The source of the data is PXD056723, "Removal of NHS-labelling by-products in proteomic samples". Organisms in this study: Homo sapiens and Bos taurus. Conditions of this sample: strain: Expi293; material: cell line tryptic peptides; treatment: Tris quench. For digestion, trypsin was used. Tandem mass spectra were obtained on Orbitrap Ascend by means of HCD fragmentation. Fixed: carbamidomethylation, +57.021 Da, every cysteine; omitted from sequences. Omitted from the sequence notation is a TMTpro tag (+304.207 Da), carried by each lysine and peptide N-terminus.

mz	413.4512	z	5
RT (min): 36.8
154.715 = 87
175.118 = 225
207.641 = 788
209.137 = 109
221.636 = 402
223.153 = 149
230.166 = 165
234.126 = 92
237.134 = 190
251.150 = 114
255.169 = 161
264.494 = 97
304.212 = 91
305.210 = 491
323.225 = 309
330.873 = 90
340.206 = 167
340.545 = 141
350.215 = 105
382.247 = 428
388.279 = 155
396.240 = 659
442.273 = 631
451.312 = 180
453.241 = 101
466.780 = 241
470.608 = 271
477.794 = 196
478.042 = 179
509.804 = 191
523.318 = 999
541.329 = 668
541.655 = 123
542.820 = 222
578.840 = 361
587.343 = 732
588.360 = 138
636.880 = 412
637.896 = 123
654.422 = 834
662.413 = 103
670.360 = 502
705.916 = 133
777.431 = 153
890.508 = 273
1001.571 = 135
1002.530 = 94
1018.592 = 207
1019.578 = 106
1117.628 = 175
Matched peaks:
- 451.31: y1
- 662.41: y3
- 466.78: y5++
- 523.32: y6++
- 587.34: y7++
- 636.88: y8++
- 470.61: y9+++
- 541.33: y11+++
- 442.27: b1
- 221.64: b1++
- 654.42: b3
- 396.24: b4++
- 264.49: b4+++
- 1018.59: b6
- 509.80: b6++
- 340.21: b6+++
- 578.84: y7-NH3++
- 1001.57: b6-NH3
- 209.14: internal HV-CO
- 237.13: internal HV
- 350.22: internal VLH
- 305.21: whole tag
Proposed peptide: HVLHVQLNRPNK, 99%
Modifications: only the fixed ones
Molecular formula: C80[13C]14H157N25[15N]4O22
Intensity explained: 60%
Bonds covered: 8 of 11
Protein match: Delta(3,5)-Delta(2,4)-dienoyl-CoA isomerase, mitochondrial (ECH1, Q13011)
Protein's organism: Homo sapiens
Order not shown by the fragments: V2-L3, N8-R9, P10-N11